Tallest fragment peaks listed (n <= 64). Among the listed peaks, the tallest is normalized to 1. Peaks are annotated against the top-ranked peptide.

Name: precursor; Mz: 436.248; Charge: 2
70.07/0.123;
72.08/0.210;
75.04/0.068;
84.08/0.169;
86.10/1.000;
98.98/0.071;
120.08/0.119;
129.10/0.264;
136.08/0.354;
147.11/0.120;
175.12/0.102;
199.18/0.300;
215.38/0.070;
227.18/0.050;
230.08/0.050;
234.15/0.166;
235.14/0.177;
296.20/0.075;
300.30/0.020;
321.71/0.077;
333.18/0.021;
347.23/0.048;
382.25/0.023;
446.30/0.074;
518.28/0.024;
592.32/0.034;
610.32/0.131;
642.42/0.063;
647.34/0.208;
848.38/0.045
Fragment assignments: 147.11 = y1, 234.15 = y2, 347.23 = y3, 446.30 = y4, 642.42 = y6, 321.71 = y6++, 230.08 = b2, 129.10 = y1-H2O, 296.20 = int(PVV), 70.07 = immonium P, 72.08 = immonium V, 84.08 = immonium K-NH3, 86.10 = immonium L/I
Best match: DNPVVISK
Posterior probability: 99%
PTMs: none; Chemical formula: C38H66N10O13; Intensity explained: 57%; Bond coverage: 5 of 7; Protein match: carbamoyl-phosphate synthase (ammonia) (PF3D7_1308200, Q8IEN3); Protein's organism: Plasmodium falciparum; Observed mass: 870.481 Da

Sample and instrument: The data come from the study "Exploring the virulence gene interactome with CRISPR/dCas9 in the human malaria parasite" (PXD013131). The sample was taken from Plasmodium falciparum 3D7. Conditions of this sample: strain: 3D7. Digestion of the proteins employed trypsin. These are HCD spectra acquired on Q Exactive HF-X.